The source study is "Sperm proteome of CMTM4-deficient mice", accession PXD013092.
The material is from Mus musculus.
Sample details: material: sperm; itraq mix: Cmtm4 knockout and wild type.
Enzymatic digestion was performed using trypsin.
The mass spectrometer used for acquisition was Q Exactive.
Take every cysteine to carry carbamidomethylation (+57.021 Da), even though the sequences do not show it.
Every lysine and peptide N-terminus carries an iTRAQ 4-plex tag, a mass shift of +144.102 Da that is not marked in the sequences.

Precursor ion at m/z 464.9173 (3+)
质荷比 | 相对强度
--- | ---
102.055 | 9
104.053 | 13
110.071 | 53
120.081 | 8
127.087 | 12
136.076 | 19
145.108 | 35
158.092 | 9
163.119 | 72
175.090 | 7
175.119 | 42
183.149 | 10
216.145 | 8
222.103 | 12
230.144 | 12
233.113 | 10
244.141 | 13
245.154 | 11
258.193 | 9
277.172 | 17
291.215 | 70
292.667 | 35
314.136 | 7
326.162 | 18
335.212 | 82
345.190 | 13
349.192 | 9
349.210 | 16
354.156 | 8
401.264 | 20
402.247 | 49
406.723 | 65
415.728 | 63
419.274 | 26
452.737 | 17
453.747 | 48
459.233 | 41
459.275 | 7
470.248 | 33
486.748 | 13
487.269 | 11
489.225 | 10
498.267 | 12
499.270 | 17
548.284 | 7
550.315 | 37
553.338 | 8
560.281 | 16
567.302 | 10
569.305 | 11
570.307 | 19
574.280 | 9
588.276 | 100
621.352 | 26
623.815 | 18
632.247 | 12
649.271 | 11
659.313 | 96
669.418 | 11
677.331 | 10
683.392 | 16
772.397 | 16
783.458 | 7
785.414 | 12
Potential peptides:
1. AENEALAMQK (confidence 0.99)
Chemical formula: C53[13C]6H101N15[15N]2O19S | Mass error: -1.6 ppm | Protein match: B-cell receptor-associated protein 31 (Bcap31, Q61335) | Position in protein: 204-213 | Species: Mus musculus
Explained peaks:
* 102.06 = immonium E
* 104.05 = immonium M
* 145.11 = whole tag
* 216.15 = b(1)
* 291.22 = y(1)
* 345.19 = b(2)
* 401.26 = y(2)-H2O
* 402.25 = y(2)-NH3
* 419.27 = y(2)
* 459.23 = b(3)
* 550.32 = y(3)
* 560.28 = a(4)
* 588.28 = b(4)
* 621.35 = y(4)
* 659.31 = b(5)
* 772.40 = b(6)